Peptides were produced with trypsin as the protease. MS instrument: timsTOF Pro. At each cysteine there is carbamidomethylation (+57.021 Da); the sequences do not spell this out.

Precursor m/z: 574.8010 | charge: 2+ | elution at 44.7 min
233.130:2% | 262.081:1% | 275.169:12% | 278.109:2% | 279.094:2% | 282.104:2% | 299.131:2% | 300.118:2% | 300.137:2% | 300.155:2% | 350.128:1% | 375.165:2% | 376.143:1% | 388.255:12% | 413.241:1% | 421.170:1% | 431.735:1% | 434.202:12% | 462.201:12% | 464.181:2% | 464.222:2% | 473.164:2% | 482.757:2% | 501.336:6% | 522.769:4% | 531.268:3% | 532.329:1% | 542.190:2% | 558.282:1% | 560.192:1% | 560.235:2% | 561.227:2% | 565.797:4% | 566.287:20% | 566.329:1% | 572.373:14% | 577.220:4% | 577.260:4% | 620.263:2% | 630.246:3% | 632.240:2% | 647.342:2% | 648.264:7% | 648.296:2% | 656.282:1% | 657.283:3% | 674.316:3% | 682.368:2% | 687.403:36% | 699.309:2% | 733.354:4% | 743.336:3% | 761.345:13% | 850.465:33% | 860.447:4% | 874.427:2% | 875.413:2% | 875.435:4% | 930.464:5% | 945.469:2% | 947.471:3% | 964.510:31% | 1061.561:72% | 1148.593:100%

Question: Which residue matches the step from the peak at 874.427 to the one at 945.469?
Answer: The residue mass of alanine (A) is 71.037, which matches the gap of 71.042.

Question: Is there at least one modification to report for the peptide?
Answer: No modification to report.

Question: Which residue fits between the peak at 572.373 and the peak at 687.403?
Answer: It works out to 115.030, which fits aspartate (D) (residue mass 115.027).

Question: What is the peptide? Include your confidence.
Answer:
1. SPNYDAIIAGK - 99%

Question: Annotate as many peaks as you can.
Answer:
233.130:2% none | 262.081:1% none | 275.169:12% y(3) | 278.109:2% none | 279.094:2% none | 282.104:2% b(3)-NH3 | 299.131:2% b(3) | 300.118:2% none | 300.137:2% none | 300.155:2% internal DAI | 350.128:1% none | 375.165:2% internal PNY | 376.143:1% none | 388.255:12% y(4) | 413.241:1% internal DAII | 421.170:1% none | 431.735:1% none | 434.202:12% a(4) | 462.201:12% b(4) | 464.181:2% none | 464.222:2% none | 473.164:2% none | 482.757:2% y(9) 2+ | 501.336:6% y(5) | 522.769:4% y(10)-NH3 2+ | 531.268:3% none | 532.329:1% none | 542.190:2% none | 558.282:1% none | 560.192:1% b(5)-NH3 | 560.235:2% none | 561.227:2% internal PNYDA | 565.797:4% prec-H2O 2+ | 566.287:20% prec-NH3 2+ | 566.329:1% none | 572.373:14% y(6) | 577.220:4% b(5) | 577.260:4% none | 620.263:2% a(6) | 630.246:3% b(6)-H2O | 632.240:2% none | 647.342:2% none | 648.264:7% b(6) | 648.296:2% none | 656.282:1% none | 657.283:3% none | 674.316:3% internal PNYDAI | 682.368:2% none | 687.403:36% y(7) | 699.309:2% none | 733.354:4% a(7) | 743.336:3% b(7)-H2O | 761.345:13% b(7) | 850.465:33% y(8) | 860.447:4% none | 874.427:2% b(8) | 875.413:2% none | 875.435:4% none | 930.464:5% none | 945.469:2% b(9) | 947.471:3% y(9)-NH3 | 964.510:31% y(9) | 1061.561:72% y(10) | 1148.593:100% prec

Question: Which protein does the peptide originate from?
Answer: Quinol:cytochrome c oxidoreductase quinone-binding subunit 2 (SAMN05444388_101276, A0A1M6RC66), residues 187 to 197.